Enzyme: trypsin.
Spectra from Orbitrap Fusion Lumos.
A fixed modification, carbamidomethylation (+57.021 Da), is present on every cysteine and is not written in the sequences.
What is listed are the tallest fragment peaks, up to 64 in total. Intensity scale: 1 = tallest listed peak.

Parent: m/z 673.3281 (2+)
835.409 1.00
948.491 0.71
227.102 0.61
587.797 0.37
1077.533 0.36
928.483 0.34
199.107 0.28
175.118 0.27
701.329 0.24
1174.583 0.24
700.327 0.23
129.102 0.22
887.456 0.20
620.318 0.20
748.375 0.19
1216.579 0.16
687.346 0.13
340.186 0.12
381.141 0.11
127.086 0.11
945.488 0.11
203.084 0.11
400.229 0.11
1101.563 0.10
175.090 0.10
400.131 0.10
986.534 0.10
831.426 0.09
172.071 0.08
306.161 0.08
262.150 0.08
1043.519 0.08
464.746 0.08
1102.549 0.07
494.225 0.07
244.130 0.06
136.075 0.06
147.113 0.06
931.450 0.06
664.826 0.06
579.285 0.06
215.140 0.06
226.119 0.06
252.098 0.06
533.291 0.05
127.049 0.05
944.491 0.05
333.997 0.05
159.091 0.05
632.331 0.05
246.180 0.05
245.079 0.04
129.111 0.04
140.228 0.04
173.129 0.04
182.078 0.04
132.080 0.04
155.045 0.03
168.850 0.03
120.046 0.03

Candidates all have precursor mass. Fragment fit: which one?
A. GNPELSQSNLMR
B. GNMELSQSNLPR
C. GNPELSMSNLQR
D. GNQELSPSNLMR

Selected: A, GNPELSQSNLMR. Looking at matched b and y ions, we get 10 for A, 4 for B, 8 for C and 7 for D.

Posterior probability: 99%
Ion assignments: 155.045 b2-NH3; 172.071 b2; 175.118 y1; 199.107 int. PE-CO; 227.102 int. PE; 252.098 b3-NH3; 306.161 y2; 340.186 int. PEL; 381.141 b4-NH3; 494.225 b5-NH3; 579.285 y10-NH3^2; 587.797 y10^2; 620.318 y5; 748.375 y6; 835.409 y7; 948.491 y8; 1077.533 y9; 1174.583 y10